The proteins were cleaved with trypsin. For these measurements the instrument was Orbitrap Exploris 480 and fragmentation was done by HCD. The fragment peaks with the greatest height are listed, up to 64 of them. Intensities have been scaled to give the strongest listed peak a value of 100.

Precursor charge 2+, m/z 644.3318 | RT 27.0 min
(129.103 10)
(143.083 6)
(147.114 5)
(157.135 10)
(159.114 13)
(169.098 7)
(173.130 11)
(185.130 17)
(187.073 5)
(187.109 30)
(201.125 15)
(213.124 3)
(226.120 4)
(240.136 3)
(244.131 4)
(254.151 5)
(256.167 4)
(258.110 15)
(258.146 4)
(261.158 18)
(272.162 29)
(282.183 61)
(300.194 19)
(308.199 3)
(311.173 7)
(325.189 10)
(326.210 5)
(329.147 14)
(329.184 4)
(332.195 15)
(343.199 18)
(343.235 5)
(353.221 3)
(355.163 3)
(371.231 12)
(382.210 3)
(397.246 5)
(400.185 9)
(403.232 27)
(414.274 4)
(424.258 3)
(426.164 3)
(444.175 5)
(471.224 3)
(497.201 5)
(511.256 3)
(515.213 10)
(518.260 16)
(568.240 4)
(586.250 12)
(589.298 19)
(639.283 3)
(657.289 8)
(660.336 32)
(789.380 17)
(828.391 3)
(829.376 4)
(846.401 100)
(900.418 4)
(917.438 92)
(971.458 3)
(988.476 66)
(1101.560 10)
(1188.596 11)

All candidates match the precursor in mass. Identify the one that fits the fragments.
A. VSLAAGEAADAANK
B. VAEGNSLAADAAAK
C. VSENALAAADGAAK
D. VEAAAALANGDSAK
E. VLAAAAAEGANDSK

Pick A, VSLAAGEAADAANK.

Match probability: 0.99
Matched peaks: 147.114 = y(1); 261.158 = y(2); 332.195 = y(3); 403.232 = y(4); 518.260 = y(5); 589.298 = y(6); 660.336 = y(7); 789.380 = y(8); 846.401 = y(9); 917.438 = y(10); 988.476 = y(11); 1101.560 = y(12); 1188.596 = y(13); 187.109 = b(2); 300.194 = b(3); 371.231 = b(4); 129.103 = y(1)-H2O; 244.131 = y(2)-NH3; 828.391 = y(9)-H2O; 829.376 = y(9)-NH3; 900.418 = y(10)-NH3; 971.458 = y(11)-NH3; 169.098 = b(2)-H2O; 282.183 = b(3)-H2O; 353.221 = b(4)-H2O; 424.258 = b(5)-H2O; 159.114 = a(2); 343.235 = a(4); 143.083 = internal AA; 157.135 = internal LA-CO; 173.130 = internal SL-CO; 185.130 = internal LA; 187.073 = internal GE; 201.125 = internal SL; 254.151 = internal SLA-H2O; 256.167 = internal LAA; 258.110 = internal AGE; 272.162 = internal SLA; 329.147 = internal AAGE; 343.199 = internal SLAA